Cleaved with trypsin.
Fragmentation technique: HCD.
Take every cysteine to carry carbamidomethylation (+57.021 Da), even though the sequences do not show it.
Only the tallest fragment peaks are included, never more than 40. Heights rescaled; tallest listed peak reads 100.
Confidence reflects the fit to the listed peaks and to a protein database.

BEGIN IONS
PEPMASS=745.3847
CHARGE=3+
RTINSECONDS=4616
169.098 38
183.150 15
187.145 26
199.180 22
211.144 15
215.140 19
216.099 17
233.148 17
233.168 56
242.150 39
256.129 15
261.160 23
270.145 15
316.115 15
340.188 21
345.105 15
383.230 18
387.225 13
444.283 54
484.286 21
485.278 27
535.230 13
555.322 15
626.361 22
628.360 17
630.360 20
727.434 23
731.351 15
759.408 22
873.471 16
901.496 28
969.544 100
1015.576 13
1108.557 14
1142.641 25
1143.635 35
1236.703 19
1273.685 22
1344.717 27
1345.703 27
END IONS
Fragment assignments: 484.286 y4+; 555.322 y5+ +A; 626.361 y6+ +A; 901.496 y8+ +FQ; 1142.641 y11+ +GAL; 1273.685 y12+ +M; 1344.717 y13+ +A; 261.160 b2+ +FL; 233.168 a2+; 242.150 int. AVA; 316.115 int. DEA; 1143.635 y11+ M+1
Proposed peptide: FLNTDEAVAMGALFQAAHLSK
Chance of being right: 0.90
Modifications: none; Calculated monoisotopic mass: 2233.1201 Da; Bonds covered: 8 of 20; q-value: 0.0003